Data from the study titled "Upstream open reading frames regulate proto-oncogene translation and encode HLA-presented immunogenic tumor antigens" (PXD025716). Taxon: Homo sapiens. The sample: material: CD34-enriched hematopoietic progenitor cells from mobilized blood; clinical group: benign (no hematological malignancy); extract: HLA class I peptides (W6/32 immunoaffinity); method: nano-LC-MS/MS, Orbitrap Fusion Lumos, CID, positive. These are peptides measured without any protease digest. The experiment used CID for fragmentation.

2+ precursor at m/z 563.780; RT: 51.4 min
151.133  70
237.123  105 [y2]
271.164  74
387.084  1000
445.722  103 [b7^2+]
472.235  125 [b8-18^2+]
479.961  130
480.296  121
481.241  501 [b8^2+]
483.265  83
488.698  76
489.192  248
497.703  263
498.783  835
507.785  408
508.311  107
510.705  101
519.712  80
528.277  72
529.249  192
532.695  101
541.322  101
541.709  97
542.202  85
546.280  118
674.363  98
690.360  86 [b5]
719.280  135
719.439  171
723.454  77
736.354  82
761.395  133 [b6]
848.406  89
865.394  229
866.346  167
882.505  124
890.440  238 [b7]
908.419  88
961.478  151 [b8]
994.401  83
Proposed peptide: QRYELAEAF (prob. 0.99)
Calculated monoisotopic mass: 1125.5455 Da
Backbone bonds with an ion: 4 of 8
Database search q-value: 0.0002
Protein: E3 ubiquitin-protein ligase UBR1 (UBR1, Q8IWV7)
Position in protein: 713-721